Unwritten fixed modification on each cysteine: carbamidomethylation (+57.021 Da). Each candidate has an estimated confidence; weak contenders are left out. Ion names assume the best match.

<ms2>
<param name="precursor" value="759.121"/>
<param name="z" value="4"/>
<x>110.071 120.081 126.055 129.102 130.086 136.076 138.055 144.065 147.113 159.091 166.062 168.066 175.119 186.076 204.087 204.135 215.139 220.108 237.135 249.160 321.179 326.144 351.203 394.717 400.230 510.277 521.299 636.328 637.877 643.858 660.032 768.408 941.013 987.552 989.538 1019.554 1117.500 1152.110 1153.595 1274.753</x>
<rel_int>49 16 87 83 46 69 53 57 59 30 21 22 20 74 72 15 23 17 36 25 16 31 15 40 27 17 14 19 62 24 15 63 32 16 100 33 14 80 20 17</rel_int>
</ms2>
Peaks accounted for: no assignments
Possible peptides: unidentified

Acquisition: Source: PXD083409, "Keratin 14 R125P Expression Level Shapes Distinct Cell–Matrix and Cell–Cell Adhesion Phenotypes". Species: Homo sapiens. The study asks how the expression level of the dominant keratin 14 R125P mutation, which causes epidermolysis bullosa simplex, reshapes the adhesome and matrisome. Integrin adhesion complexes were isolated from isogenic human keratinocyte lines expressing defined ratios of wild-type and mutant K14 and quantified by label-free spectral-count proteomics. Sample conditions: material: integrin adhesion complexes from keratinocytes; time: 72 h culture; extract: DTBP-crosslinked integrin adhesion complex isolation, in-gel trypsin digestion. The digestion used trypsin. Mass spectrometer used: Q Exactive HF.